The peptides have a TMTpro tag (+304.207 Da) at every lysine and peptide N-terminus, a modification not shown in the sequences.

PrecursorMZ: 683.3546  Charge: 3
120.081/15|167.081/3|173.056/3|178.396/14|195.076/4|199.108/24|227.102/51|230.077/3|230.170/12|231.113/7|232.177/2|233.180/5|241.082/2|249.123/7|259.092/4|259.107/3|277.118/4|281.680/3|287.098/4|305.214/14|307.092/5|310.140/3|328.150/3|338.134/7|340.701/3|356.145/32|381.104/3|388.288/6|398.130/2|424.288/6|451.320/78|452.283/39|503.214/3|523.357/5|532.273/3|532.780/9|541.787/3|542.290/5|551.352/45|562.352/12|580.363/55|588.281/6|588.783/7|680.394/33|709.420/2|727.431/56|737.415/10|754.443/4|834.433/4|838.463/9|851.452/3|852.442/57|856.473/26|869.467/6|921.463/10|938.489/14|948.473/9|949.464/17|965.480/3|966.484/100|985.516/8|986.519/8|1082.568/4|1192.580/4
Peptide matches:
  FVEGDNPEEFEK 0.99
PTMs: only the fixed ones | Precursor error: +1.2 ppm | Intensity explained: 87% | Cleavages seen: 11 of 11 | Residues whose order the peaks leave open: none
Explained peaks: 451.320: y1, 580.363: y2, 727.431: y3, 856.473: y4, 985.516: y5, 1082.568: y6, 541.787: y6^2+, 452.283: b1, 551.352: b2, 680.394: b3, 737.415: b4, 852.442: b5, 966.484: b6, 1192.580: b8, 562.352: y2-H2O, 281.680: y2-H2O^2+, 709.420: y3-H2O, 838.463: y4-H2O, 532.780: y6-H2O^2+, 834.433: b5-H2O, 948.473: b6-H2O, 949.464: b6-NH3, 424.288: a1, 523.357: a2, 938.489: a6, 173.056: int(GD), 199.108: int(PE-CO), 227.102: int(PE), 230.077: int(DN), 241.082: int(EE-H2O), 249.123: int(EF-CO), 259.092: int(EE), 259.107: int(EF-H2O), 277.118: int(EF), 287.098: int(GDN), 338.134: int(PEE-H2O), 356.145: int(PEE), 503.214: int(PEEF), 120.081: immonium F, 305.214: whole tag, 986.519: y5 13C

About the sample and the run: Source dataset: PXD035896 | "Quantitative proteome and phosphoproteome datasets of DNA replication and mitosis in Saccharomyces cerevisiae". The sample derives from Saccharomyces cerevisiae. The sample: strain: W303; material: cells; genotype: wild type; medium: YEPD (yeast extract, peptone, glucose); method: TMT isobaric labelling. The proteins underwent trypsin digestion. The peptide ions were fragmented by HCD.